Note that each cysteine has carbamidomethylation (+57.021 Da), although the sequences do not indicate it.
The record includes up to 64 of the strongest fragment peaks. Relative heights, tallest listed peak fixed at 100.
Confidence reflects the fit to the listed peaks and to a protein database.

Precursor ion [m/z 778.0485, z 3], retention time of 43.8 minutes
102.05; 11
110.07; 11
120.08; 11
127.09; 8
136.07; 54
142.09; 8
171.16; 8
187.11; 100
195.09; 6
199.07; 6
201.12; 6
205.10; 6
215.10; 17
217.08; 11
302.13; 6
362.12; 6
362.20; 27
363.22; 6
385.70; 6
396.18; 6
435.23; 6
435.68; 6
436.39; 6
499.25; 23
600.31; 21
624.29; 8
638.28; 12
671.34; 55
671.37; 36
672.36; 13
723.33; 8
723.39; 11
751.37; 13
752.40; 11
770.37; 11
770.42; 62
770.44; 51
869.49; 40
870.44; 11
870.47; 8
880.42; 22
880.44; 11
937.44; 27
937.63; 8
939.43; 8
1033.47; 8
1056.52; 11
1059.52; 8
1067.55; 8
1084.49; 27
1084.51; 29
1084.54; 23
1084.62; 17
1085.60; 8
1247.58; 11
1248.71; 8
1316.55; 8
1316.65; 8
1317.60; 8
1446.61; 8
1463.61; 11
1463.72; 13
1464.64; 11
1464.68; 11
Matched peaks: 102.05 is imm E, 110.07 is imm H, 120.08 is imm F, 136.07 is imm Y, 187.11 is a2, 195.09 is internal HG, 199.07 is internal SE-H2O, 201.12 is y2-NH3, 205.10 is internal GF, 215.10 is b2, 217.08 is internal SE, 302.13 is b3, 362.20 is y4, 385.70 is y8^2, 435.23 is y9^2, 499.25 is y5, 600.31 is y6, 624.29 is b12^2, 638.28 is b7, 671.34 is y7, 723.33 is b14-H2O^2, 723.39 is a8, 751.37 is b8, 752.40 is y8-H2O, 770.42 is y8, 869.49 is y9, 880.42 is b9, 937.44 is b10, 1056.52 is a11, 1059.52 is y21^2, 1067.55 is y11-H2O, 1084.51 is b11, 1247.58 is b12, 1316.55 is b13-H2O, 1463.61 is b14, 1464.64 is b14 M+1
Top hit: DVSGAAHIEGFYSEVVATHGSAK
ID confidence: almost certain
Error: +4.5 ppm
Backbone bonds with an ion: 14 of 22
Precursor neutral mass: 2331.124 Da

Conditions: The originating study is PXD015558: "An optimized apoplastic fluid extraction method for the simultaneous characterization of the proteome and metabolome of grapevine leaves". Sampled organism(s): Vitis vinifera. Apoplastic fluid from vacuum-infiltrated leaves; proteins precipitated with ammonium acetate in methanol, separated by 1D gel into two fractions, in-gel trypsin digestion; nanoLC425 Eksigent coupled to a TripleTOF 6600, search against NCBI Vitis vinifera. The sample: material: leaf apoplastic fluid; extract: apoplastic proteins, methanol/ammonium acetate precipitated, in-gel trypsin digest. The enzyme used for digestion was trypsin. The mass spectrometer was TripleTOF 6600.